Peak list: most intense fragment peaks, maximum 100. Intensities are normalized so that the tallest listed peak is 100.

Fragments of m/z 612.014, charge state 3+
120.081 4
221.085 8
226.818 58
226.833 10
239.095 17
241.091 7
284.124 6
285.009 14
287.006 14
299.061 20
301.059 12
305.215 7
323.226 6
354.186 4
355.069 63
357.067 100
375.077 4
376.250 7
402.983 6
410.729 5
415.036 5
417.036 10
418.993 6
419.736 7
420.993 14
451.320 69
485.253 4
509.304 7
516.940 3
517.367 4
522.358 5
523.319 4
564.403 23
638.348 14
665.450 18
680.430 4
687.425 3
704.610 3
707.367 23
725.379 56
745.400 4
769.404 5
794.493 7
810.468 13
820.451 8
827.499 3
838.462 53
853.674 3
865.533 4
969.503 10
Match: [TMTpro]-AFDSIMAETLK[TMTpro] [99%]
Mods: a TMTpro tag on the N-terminus and a TMTpro tag on K11; Bond coverage: 10 of 10; Precursor neutral mass: 1833.020 Da; Residues whose order the peaks leave open: none
Ions assigned:
imm(F) 120.081
whole tag 305.215
b1 376.250
y1 451.320
b2 523.319
y2 564.403
b3 638.348
y3 665.450
b4-H2O 707.367
b4 725.379
y4 794.493
a5 810.468
b5-H2O 820.451
b5 838.462
y5 865.533
b6 969.503

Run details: enzyme=trypsin. Instrument used: Orbitrap Fusion Lumos.